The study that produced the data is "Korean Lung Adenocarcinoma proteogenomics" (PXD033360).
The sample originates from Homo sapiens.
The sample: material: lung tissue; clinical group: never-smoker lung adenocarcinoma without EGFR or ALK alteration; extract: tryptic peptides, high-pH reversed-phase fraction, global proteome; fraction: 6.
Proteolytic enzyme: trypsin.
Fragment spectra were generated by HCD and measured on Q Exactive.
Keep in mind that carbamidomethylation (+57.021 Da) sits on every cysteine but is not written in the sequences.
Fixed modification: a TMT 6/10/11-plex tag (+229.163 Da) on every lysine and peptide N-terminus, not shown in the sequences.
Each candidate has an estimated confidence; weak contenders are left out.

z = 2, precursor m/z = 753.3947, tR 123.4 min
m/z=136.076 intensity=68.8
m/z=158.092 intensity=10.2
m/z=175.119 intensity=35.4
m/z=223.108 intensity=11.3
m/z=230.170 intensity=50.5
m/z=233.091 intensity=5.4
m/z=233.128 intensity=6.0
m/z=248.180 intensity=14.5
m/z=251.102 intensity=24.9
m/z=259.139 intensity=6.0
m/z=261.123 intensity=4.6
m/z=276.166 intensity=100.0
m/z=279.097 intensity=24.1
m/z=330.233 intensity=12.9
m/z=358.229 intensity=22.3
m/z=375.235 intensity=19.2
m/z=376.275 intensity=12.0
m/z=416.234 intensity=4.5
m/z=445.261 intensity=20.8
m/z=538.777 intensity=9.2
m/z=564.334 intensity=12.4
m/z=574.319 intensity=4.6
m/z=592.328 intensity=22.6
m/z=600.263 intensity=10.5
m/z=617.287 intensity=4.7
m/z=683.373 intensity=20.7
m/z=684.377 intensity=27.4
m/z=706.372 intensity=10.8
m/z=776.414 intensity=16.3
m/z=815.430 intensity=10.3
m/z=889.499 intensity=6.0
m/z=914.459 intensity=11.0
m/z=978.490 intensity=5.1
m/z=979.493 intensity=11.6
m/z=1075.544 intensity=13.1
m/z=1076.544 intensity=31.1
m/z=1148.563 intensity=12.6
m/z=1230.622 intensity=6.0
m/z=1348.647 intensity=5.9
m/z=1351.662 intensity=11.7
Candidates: {"QSFPSLPEDTR": "almost certain"}
Modified residues: only the fixed ones | Molecular formula: C63[13C]4H105N16[15N]O22 | Calculated monoisotopic mass: 1504.7725 Da | Precursor error: +1.6 ppm | Share of listed intensity explained: 51% | Bonds covered: 7 of 10 | Precursor neutral mass: 1504.775 Da
Fragment assignments: 158.092 -> y1-NH3, 175.119 -> y1, 230.170 -> intact tag, 259.139 -> y2-NH3, 276.166 -> y2, 330.233 -> a1, 358.229 -> b1, 445.261 -> b2, 564.334 -> a3, 574.319 -> b3-H2O, 592.328 -> b3, 600.263 -> y5-NH3, 617.287 -> y5, 776.414 -> b5, 889.499 -> b6, 914.459 -> y8, 1148.563 -> y10, 1230.622 -> b9